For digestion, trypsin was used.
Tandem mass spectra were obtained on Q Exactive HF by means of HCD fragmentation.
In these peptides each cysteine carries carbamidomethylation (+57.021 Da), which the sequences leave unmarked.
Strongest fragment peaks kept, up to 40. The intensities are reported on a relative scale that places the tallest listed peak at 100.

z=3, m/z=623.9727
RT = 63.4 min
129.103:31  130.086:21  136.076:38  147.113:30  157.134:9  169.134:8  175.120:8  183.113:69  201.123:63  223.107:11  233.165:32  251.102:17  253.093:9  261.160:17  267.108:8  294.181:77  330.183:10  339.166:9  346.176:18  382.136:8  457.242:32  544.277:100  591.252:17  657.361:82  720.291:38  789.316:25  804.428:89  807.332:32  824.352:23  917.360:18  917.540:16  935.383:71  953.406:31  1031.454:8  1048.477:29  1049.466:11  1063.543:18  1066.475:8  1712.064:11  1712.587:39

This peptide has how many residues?
The peptide is 15 residues long.

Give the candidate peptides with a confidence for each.
EVQDHESQLFLSYFK (confidence 0.99)

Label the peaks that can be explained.
544.28 -> y4 | 804.43 -> y6 | 657.36 -> y5 | 294.18 -> y2 | 935.38 -> b8-H2O | 201.12 -> a2 | 720.29 -> b6-H2O | 136.08 -> imm(Y) | 807.33 -> b7-H2O | 233.17 -> int. LF-CO | 457.24 -> y3 | 129.10 -> y1-H2O | 147.11 -> y1 | 1048.48 -> b9-H2O | 130.09 -> y1-NH3 | 251.10 -> int. SY | 591.25 -> b5-H2O | 261.16 -> int. LF | 223.11 -> int. SY-CO | 253.09 -> int. DH | 339.17 -> b3-H2O | 1066.48 -> b9 | 382.14 -> int. DHE | 267.11 -> int. HE

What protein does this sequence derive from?
Gelsolin (Gel, Q07171), residues 153 to 167.

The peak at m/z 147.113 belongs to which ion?
Peak m/z 147.113 -> y1: the last residue (K), charge 1+.

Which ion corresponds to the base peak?
m/z 544.277, ion y4, the last 4 residues (SYFK), charge 1+.

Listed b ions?
b9.